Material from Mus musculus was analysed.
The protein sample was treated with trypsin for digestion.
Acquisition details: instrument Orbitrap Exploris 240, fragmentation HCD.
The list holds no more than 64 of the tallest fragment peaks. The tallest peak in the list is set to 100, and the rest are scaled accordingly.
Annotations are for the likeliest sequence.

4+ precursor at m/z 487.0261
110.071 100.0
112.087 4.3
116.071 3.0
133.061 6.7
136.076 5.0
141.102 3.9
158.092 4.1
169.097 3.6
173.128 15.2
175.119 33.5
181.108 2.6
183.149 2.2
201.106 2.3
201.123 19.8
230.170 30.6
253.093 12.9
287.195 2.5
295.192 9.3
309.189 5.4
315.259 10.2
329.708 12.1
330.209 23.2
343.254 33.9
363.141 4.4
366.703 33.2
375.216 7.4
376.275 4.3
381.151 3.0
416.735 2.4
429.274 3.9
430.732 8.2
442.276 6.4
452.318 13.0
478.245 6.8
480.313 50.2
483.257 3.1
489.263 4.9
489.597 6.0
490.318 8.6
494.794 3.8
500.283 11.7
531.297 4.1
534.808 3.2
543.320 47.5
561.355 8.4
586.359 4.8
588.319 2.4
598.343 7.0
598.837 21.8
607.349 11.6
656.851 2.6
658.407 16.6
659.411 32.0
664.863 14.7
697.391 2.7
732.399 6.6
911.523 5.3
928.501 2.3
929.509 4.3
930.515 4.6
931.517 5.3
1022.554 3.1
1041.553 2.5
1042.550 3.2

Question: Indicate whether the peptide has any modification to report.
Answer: Yes, it is modified: a TMT 6/10/11-plex tag on the N-terminus and a TMT 6/10/11-plex tag on K8.

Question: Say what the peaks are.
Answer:
110.071 → imm H
112.087 → imm R-17
158.092 → y1-17
175.119 → y1
230.170 → tag ion
253.093 → HD internal
309.189 → b3^2
315.259 → a1
343.254 → b1
366.703 → b4^2
381.151 → HDQ internal
429.274 → y5^2
430.732 → b5^2
452.318 → a2
480.313 → b2
483.257 → y4-17
489.263 → y10^3
489.597 → y10^3 iso1
494.794 → y6^2
500.283 → y4
534.808 → y7-17^2
543.320 → y7^2
586.359 → PMK[+229.1629] internal
598.343 → y8-18^2
598.837 → y8-17^2
607.349 → y8^2
664.863 → y9^2
732.399 → b4
911.523 → PMK[+229.1629]PLD internal

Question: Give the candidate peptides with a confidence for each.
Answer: [+229.1629]-IHHDQPMK[+229.1629]PLDR
Chance of being right: 99%